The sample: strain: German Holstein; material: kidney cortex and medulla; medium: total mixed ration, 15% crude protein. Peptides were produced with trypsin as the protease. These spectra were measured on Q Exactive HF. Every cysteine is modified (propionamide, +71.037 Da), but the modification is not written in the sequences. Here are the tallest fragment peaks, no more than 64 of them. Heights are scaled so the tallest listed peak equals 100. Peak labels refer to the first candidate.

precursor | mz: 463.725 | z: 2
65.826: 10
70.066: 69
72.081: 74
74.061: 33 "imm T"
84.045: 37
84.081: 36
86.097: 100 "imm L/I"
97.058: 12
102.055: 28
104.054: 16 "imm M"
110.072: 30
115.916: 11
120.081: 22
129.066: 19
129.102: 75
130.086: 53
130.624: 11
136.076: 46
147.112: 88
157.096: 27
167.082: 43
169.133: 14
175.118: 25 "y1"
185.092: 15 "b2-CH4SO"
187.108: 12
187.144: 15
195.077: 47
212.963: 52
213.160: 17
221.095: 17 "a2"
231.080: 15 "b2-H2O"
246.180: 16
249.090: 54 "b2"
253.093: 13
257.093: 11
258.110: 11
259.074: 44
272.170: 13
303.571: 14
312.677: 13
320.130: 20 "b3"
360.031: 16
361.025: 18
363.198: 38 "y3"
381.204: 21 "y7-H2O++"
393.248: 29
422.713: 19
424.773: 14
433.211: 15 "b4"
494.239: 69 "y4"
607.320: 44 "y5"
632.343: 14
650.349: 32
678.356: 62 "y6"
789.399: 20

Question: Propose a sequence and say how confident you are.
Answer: M(+15.99)TALMSTR, probability 0.99

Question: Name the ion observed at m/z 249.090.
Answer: m/z 249.090 corresponds to b2, i.e. the first 2 residues (MT), charge 1+.

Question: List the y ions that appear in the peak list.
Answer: y1, y3, y4, y5 and y6.

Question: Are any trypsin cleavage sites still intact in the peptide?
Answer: It has none.